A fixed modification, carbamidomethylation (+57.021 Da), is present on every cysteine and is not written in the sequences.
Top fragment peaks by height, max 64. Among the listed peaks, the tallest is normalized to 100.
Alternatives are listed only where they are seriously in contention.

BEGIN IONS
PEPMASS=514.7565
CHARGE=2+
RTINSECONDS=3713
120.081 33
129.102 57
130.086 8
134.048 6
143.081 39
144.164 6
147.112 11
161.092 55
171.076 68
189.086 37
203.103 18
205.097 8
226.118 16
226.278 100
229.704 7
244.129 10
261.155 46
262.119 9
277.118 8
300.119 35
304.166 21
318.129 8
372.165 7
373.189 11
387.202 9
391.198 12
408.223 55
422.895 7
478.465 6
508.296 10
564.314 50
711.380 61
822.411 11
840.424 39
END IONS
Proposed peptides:
- STEFGVFNK | 99%
Modified residues: none
Elemental formula: C47H69N11O15
Precursor mass error: +1.0 ppm
Explained intensity: 72%
Backbone bonds with an ion: 6 of 8
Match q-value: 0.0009
Organism: Chlamydomonas reinhardtii
Precursor neutral mass: 1027.498 Da
Annotation: {"120.081": "imm F", "129.102": "y(1)-H2O", "130.086": "y(1)-NH3", "147.112": "y(1)", "161.092": "a(2)", "171.076": "b(2)-H2O", "189.086": "b(2)", "205.097": "int FG", "244.129": "y(2)-NH3", "261.155": "y(2)", "262.119": "int FN", "277.118": "int EF", "300.119": "b(3)-H2O", "304.166": "int FGV", "318.129": "b(3)", "391.198": "y(3)-NH3", "408.223": "y(3)", "564.314": "y(5)", "711.380": "y(6)", "822.411": "y(7)-H2O", "840.424": "y(7)"}

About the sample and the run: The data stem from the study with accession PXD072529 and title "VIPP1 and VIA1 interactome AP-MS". The study's record names Synechocystis sp. PCC 6803 and Chlamydomonas reinhardtii. The protein sample was treated with trypsin for digestion. Fragmentation: HCD.